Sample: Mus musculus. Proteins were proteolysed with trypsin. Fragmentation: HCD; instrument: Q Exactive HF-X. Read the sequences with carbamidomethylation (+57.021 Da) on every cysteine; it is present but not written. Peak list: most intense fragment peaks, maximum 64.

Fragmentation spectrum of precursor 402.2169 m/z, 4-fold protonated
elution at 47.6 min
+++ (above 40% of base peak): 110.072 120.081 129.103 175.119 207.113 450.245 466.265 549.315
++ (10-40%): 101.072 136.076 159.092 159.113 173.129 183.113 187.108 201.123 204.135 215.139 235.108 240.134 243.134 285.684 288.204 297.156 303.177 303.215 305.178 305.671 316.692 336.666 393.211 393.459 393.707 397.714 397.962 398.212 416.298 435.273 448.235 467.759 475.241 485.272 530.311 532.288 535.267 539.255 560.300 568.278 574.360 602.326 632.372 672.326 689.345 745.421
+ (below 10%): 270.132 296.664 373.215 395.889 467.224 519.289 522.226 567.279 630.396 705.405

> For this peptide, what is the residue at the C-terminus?
R, arginine.

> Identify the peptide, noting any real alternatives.
QKLQHWIHSCLR (0.99)

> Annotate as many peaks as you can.
a1: 101.072
imm. H: 110.072
imm. W: 159.092
y1: 175.119
b2-NH3: 240.134
y2: 288.204
y5 2+: 336.666
y6 2+: 393.211
prec-H2O 4+: 397.714
prec-NH3 4+: 397.962
prec-NH3 4+ isotope: 398.212
y3: 448.235
y4: 535.267
y5: 672.326

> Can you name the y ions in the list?
y1, y2, y3, y4, y5 and y6.

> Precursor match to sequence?
Expected m/z 402.2162; deviation +1.7 ppm.

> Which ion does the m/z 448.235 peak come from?
The ion y3 gives the peak at m/z 448.235; it corresponds to the last 3 residues (CLR), charge 1+.

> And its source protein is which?
1-phosphatidylinositol 4,5-bisphosphate phosphodiesterase delta-1 (Plcd1, Q8R3B1), residues 139 to 150.